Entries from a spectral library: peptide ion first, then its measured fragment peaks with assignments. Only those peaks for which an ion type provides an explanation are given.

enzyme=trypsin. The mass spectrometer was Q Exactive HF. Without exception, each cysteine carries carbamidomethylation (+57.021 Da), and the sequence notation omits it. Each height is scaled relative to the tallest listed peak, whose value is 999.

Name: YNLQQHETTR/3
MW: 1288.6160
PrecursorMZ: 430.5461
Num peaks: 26
101.071 76 imm Q
102.055 19 imm E
110.072 90 imm H
136.076 999 imm Y
175.119 67 y1
200.139 98 internal NL-CO
228.134 44 internal NL
242.150 45 internal LQ
250.118 18 a2
261.086 35 b2-NH3
278.114 72 b2
322.163 56 y5++
377.180 41 y6-H2O++
377.216 42 y3
377.680 65 y6-NH3++
386.190 18 y6++
441.216 81 y7-H2O++
441.709 127 y7-NH3++
506.258 97 y4
555.268 84 y9-NH3++
563.787 54 y9++
643.317 124 y5
754.351 20 y6-NH3
771.374 102 y6
882.404 24 y7-NH3
899.431 39 y7
Confidence in the match: 99%

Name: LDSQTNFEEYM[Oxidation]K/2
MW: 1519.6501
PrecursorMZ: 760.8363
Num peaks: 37
120.081 131 imm F
129.103 445 y1-H2O
130.087 200 y1-NH3
136.076 229 imm Y
147.113 389 y1
198.088 130 internal SQ-H2O
201.124 563 a2
203.067 116 internal DS
216.098 638 internal SQ
229.119 999 b2
230.119 91 b2 M+1
230.151 129 y2-CH4SO
294.149 559 y2
298.141 88 b3-H2O
299.136 86 internal SQT-H2O
311.107 88 internal YM[Oxidation]
316.151 150 b3
317.147 94 internal SQT
393.214 239 y3-CH4SO
406.161 81 internal FEE
426.200 80 b4-H2O
457.212 433 y3
522.259 175 y4-CH4SO
545.259 87 b5
568.243 98 y4-H2O
586.255 351 y4
651.303 199 y5-CH4SO
697.291 78 y5-H2O
715.300 328 y5
798.364 215 y6-CH4SO
862.368 319 y6
912.413 279 y7-CH4SO
976.410 380 y7
1013.459 476 y8-CH4SO
1077.457 456 y8
1292.557 100 y10
1343.575 110 y11-CH4SO
Confidence in the match: 99%